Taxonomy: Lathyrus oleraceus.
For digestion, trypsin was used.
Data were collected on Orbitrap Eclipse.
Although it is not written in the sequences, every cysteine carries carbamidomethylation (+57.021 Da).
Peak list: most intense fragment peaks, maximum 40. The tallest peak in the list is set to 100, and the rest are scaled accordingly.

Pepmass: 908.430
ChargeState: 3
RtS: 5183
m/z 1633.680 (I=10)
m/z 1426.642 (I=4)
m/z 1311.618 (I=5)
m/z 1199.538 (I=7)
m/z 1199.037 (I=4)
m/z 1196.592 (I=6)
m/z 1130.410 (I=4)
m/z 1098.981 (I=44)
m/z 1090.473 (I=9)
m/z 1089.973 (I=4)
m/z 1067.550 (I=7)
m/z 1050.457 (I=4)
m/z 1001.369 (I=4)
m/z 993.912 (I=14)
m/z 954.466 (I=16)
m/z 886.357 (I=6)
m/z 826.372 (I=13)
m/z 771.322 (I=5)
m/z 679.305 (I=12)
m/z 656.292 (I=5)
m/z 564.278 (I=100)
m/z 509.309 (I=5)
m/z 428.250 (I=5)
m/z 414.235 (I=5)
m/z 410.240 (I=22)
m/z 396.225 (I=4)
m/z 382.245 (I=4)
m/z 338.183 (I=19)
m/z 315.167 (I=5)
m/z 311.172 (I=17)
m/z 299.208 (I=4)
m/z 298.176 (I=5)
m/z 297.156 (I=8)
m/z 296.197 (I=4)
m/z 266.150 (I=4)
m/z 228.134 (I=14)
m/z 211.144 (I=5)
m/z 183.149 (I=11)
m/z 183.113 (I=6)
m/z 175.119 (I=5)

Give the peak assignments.
m/z 175.119: y1
m/z 183.149: int LP-CO
m/z 211.144: int LP
m/z 228.134: b3
m/z 298.176: int SLP
m/z 338.183: y2
m/z 396.225: b5-H2O
m/z 414.235: b5
m/z 509.309: b6-H2O
m/z 564.278: y4
m/z 656.292: int PLSEND
m/z 679.305: y5
m/z 826.372: y6
m/z 954.466: y7
m/z 993.912: y16^2
m/z 1050.457: y17^2
m/z 1067.550: y8
m/z 1089.973: y18-H2O^2
m/z 1090.473: y18-NH3^2
m/z 1098.981: y18^2
m/z 1196.592: y9
m/z 1199.037: y20^2
m/z 1199.538: y20^2 isotope
m/z 1311.618: y10
m/z 1426.642: y11

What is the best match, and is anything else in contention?
  AGVVSLPLSENDDDDEIKFDPEYR (near certain)

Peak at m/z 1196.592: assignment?
The annotation at m/z 1196.592 is y9, which stands for the last 9 residues (EIKFDPEYR), charge 1+.